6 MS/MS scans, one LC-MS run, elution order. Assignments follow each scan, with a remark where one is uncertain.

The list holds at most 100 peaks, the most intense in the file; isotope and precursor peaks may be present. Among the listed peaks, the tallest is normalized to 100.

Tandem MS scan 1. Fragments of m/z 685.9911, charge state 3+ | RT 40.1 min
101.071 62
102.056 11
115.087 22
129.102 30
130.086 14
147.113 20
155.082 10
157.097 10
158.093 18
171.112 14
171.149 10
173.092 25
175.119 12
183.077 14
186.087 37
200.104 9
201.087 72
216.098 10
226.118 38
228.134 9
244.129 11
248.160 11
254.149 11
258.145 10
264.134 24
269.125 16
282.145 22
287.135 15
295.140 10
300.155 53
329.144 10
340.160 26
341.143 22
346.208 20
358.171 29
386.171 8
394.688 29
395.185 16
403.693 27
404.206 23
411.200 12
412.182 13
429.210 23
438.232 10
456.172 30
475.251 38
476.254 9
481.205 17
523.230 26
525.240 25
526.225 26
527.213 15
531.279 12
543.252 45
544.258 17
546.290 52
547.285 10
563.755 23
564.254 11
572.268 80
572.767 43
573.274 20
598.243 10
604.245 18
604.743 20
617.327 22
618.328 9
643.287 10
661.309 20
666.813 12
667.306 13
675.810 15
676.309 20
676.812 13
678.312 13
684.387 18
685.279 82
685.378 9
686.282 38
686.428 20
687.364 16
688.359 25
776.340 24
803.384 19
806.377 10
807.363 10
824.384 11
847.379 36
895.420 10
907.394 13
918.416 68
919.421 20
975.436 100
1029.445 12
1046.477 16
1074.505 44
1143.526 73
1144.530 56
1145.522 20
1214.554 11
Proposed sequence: [+57.0215]-AGTAANPTTAPQDDAAAAGAEK
Match confidence: moderate, 75%
Marked peaks: y(1) +K 147.113, y(5) 475.251, y(6) +A 546.290, y(7) +A 617.327, y(8) +A 688.359, y(9) +D 803.384, y(10) +D 918.416, y(11) +Q 1046.477, y(12) +P 1143.526, y(12)++ 572.268, y(13) +A 1214.554, b(2) +[+57.0215]-AG 186.087, b(3) +T 287.135, b(4) +A 358.171, b(5) +A 429.210, b(6) +N 543.252, y(1)-H2O 129.102, y(1)-NH3 130.086, y(2)-H2O 258.145, y(11)-NH3 1029.445, y(12)-NH3++ 563.755, b(3)-H2O 269.125, b(4)-H2O 340.160, b(5)-H2O 411.200, b(6)-H2O 525.240, b(6)-NH3 526.225, b(9)-H2O 824.384, b(10)-H2O 895.420, a(1) 101.071, a(2) 158.093, internal-TA-H2O 155.082, internal-TA 173.092, internal-AE-H2O 183.077, internal-AAG 200.104, internal-AE 201.087, internal-PQ 226.118, internal-TAA 244.129, internal-PTT-H2O 282.145, internal-PTT 300.155, internal-DAAA 329.144, internal-PQD 341.143, internal-APQD 412.182, internal-PQDD 456.172, internal-PQDDA 527.213, internal-PQDDAA 598.243, imm. E 102.056, y(5) isotope 476.254, b(6) isotope 544.258, y(12)-NH3++ isotope 564.254, y(12)++ isotope 572.767, y(12)++ 2nd isotope 573.274, y(7) isotope 618.328, y(10) isotope 919.421, y(12) isotope 1144.530

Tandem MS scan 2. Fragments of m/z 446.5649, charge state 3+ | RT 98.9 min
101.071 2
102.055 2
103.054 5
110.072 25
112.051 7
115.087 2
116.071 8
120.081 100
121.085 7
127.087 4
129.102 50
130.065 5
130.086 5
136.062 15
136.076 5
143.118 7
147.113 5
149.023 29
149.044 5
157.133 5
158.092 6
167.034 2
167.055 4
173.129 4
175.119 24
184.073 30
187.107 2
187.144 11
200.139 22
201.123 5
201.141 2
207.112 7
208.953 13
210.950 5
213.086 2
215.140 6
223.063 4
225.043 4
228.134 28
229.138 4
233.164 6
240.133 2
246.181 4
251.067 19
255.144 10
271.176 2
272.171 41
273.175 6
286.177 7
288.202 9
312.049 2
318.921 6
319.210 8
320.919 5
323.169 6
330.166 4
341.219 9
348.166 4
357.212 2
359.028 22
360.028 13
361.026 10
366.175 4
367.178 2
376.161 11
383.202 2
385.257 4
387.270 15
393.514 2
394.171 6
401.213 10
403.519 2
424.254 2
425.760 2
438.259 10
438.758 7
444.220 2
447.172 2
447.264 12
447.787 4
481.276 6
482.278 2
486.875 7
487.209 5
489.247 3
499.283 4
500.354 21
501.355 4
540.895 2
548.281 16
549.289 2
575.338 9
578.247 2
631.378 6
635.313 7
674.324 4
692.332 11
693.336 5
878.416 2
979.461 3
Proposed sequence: [+57.0215]-VAITGFGSFEPR
Match confidence: moderate, 75%
Marked peaks: y(1) +R 175.119, y(2) +P 272.171, y(3) +E 401.213, y(4) +F 548.281, y(5) +S 635.313, y(6) +G 692.332, b(2) +[+57.0215]-VA 228.134, b(3) +I 341.219, b(5) +TG 499.283, y(1)-NH3 158.092, y(2)-NH3 255.144, y(3)-H2O 383.202, y(6)-H2O 674.324, y(8)-H2O 878.416, y(9)-H2O 979.461, b(4)-H2O 424.254, b(5)-H2O 481.276, a(1) 129.102, a(2) 200.139, internal-IT-CO 187.144, internal-IT 215.140, internal-AIT 286.177, imm. E 102.055, imm. F 120.081, imm. F isotope 121.085, a(2) isotope 201.141, b(2) isotope 229.138, y(2) isotope 273.175, b(5)-H2O isotope 482.278, y(6) isotope 693.336

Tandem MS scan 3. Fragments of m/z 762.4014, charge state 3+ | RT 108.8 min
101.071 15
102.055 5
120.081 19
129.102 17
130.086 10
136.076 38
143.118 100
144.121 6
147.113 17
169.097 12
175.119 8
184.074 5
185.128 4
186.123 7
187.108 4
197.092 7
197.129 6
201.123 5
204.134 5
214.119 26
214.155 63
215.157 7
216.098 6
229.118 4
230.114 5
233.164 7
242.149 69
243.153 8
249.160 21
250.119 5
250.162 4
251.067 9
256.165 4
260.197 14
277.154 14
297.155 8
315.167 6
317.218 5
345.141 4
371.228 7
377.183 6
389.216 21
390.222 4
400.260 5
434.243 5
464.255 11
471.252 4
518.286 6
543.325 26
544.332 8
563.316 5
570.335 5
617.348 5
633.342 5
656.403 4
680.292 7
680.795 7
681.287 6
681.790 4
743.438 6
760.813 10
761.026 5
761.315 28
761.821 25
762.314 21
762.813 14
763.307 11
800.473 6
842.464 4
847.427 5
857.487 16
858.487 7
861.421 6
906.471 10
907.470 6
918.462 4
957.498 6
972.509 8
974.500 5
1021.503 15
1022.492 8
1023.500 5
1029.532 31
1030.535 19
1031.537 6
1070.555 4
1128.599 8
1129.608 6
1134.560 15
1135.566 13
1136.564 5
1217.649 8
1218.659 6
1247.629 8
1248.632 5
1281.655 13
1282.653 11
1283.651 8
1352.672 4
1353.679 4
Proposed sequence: VSQIAALAGDTQVGDGGSLPSLAR via the M+2 peak
Match confidence: high, 85%
Alternatives: VSQIAALAGDTQ[+0.9840]VGDGGSLPSLAR via the M+1 peak (very low, 15%)
A deamidated peptide is hard to tell from a heavier isotope of the unmodified one.
Cleavages seen: 10 of 23
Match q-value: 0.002
Stretches of unproven order: V1-S2, I4-Q12, P20-A23
Marked peaks (first sequence): y(1) +R 175.119, y(5) 543.325, y(6) +L 656.403, y(7) +S 743.438, y(9) +GG 857.487, y(10) +D 972.509, y(11) +G 1029.532, y(12) +V 1128.599, b(2) +VS 187.108, b(3) +Q 315.167, b(2)-H2O 169.097, b(3)-H2O 297.155, imm. Q 101.071, y(5) isotope 544.332, y(9) isotope 858.487, y(11) isotope 1030.535, y(11) 2nd isotope 1031.537, y(12) isotope 1129.608

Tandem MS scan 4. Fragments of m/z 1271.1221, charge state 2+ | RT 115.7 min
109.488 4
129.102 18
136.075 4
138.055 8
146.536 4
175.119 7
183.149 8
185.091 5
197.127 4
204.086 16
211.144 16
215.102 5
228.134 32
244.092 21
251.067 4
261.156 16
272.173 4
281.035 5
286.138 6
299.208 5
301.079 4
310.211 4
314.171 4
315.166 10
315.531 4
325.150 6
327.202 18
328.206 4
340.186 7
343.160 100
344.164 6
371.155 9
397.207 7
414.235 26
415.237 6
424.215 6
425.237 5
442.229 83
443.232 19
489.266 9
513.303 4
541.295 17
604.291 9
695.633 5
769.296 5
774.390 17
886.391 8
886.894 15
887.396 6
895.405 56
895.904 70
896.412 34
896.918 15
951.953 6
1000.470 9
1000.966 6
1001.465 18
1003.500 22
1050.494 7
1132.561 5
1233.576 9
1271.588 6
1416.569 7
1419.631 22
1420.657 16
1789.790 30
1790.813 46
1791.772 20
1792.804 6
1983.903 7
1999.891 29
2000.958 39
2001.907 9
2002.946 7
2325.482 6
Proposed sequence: VDAGVVPLPGTDGETETQGIDDLNK via the M+1 peak
Match confidence: very high, 99%
Cleavages seen: 13 of 24
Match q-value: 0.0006
Stretches of unproven order: V1-D2, P9-E14, T15-E16, T17-Q18, G19-I20, D22-L23, N24-K25
Marked peaks: y(2) +NK 261.156, y(4) +DL 489.266, y(5) +D 604.291, y(7) +GI 774.390, y(9) +TQ 1003.500, y(11) +TE 1233.576, y(17) 1789.790, y(17)++ 895.405, y(18)++ +L 951.953, y(19)++ +P 1000.470, b(2) +VD 215.102, b(3) +A 286.138, b(4) +G 343.160, b(5) +V 442.229, b(6) +V 541.295, y(1)-H2O 129.102, y(17)-H2O++ 886.391, y(17)-NH3++ 886.894, b(4)-H2O 325.150, b(5)-H2O 424.215, a(4) 315.166, a(5) 414.235, a(6) 513.303, internal-PL-CO 183.149, internal-VP 197.127, internal-PL 211.144, internal-LN 228.134, internal-DAG 244.092, internal-VPL 310.211, internal-AGVV 327.202, internal-PGTD 371.155, internal-AGVV isotope 328.206, b(4) isotope 344.164, a(5) isotope 415.237, b(5) isotope 443.232, y(17)-NH3++ isotope 887.396, y(17)++ isotope 895.904, y(17)++ 2nd isotope 896.412, y(17)++ 3rd isotope 896.918, y(19)++ isotope 1000.966

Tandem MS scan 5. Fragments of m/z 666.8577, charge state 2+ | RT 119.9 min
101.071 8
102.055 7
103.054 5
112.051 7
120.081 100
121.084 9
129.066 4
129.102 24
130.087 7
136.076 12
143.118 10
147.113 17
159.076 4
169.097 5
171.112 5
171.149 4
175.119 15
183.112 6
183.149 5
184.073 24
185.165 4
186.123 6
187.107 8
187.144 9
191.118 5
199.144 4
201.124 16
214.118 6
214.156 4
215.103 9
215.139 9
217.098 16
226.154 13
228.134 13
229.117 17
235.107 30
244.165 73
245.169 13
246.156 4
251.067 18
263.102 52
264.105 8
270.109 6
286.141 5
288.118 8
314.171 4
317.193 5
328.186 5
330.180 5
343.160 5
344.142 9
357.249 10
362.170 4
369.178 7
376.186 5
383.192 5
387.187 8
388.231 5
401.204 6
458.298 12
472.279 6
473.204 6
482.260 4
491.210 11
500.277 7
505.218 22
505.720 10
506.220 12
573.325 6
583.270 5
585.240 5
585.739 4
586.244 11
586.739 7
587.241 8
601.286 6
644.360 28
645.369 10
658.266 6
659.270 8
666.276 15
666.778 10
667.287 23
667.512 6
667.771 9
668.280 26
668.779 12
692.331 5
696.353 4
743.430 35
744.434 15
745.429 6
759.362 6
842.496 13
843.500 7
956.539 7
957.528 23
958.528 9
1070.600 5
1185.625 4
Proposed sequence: FDIN[+0.9840]VVADTLPK
Match confidence: very high, 99%
Cleavages seen: 11 of 11
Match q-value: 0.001
Stretches of unproven order: none
Marked peaks: y(1) +K 147.113, y(2) +P 244.165, y(3) +L 357.249, y(4) +T 458.298, y(5) +D 573.325, y(6) +A 644.360, y(7) +V 743.430, y(8) +V 842.496, y(9) +N[+0.9840] 957.528, y(10) +I 1070.600, y(11) +D 1185.625, b(2) +FD 263.102, b(3) +I 376.186, b(4) +N[+0.9840] 491.210, y(1)-H2O 129.102, y(1)-NH3 130.087, y(2)-H2O 226.154, y(6)-NH3++ 314.171, b(4)-H2O 473.204, a(2) 235.107, internal-VA-CO 143.118, internal-VA 171.112, internal-VV-CO 171.149, internal-N[+0.9840]V-CO 187.107, internal-TL-CO 187.144, internal-VV 199.144, internal-DI-CO 201.124, internal-N[+0.9840]V 215.103, internal-TL 215.139, internal-DI 229.117, internal-ADT-H2O 270.109, internal-VAD 286.141, internal-ADT 288.118, internal-IN[+0.9840]V 328.186, internal-DIN[+0.9840] 344.142, internal-VADT 387.187, internal-ADTL 401.204, imm. F 120.081, imm. F isotope 121.084, y(2) isotope 245.169, b(2) isotope 264.105, y(6) isotope 645.369, y(7) isotope 744.434, y(8) isotope 843.500, y(9) isotope 958.528

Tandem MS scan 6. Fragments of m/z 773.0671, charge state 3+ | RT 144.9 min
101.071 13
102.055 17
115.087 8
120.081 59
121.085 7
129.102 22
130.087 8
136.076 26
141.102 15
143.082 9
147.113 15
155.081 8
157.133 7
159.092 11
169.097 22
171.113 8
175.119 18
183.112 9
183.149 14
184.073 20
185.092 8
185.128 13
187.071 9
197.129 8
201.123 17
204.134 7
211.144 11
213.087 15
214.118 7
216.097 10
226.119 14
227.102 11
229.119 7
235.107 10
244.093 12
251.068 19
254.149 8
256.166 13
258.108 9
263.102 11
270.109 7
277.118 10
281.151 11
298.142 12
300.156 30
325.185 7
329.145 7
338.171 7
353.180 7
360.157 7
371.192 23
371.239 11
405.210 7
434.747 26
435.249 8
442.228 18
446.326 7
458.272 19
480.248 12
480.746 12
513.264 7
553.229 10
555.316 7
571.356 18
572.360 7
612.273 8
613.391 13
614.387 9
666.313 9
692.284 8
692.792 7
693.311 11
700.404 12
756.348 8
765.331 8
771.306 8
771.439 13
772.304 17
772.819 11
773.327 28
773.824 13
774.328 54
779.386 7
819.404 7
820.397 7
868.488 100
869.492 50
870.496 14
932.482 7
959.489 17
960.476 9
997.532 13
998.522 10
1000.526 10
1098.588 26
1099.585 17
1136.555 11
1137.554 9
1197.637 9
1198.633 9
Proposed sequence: ADLAALAN[+0.9840]TFEVTEPAELSPVR via the M+2 peak
Match confidence: moderate, 80%
Alternatives: ADLAALANTFEVTEPAELSPVR via the M+3 peak (very low, 10%)
A deamidated peptide is hard to tell from a heavier isotope of the unmodified one.
Marked peaks (first sequence): y(1) +R 175.119, y(3) +PV 371.239, y(4) +S 458.272, y(5) +L 571.356, y(6) +E 700.404, y(7) +A 771.439, y(8) +P 868.488, y(8)++ 434.747, y(9) +E 997.532, y(10) +T 1098.588, y(11) +V 1197.637, b(2) +AD 187.071, b(3) +L 300.156, b(4) +A 371.192, b(5) +A 442.228, b(6) +L 555.316, y(14)-NH3++ 779.386, b(4)-H2O 353.180, internal-LAA 256.166, internal-EPA 298.142, imm. E 102.055, imm. F 120.081, imm. F isotope 121.085, y(8)++ isotope 435.249, y(5) isotope 572.360, y(8) isotope 869.492, y(8) 2nd isotope 870.496, y(10) isotope 1099.585, y(11) isotope 1198.633

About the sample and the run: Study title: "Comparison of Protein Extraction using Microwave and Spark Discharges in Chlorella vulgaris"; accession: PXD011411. The specimen is from Chlorella vulgaris. The study compares protein extraction from the green alga Chlorella vulgaris by classical microwave treatment and by a self-developed spark discharge (plasma), and looks at protein modifications to judge which method is gentler. Proteins were recovered from the supernatant and the pellet, processed either directly after treatment or after 2 h incubation on ice. Sample details: material: whole cells; treatment: spark discharge; extract: pellet; time: directly processed. The protease here was trypsin. MS2 spectra: HCD, acquired on Q Exactive.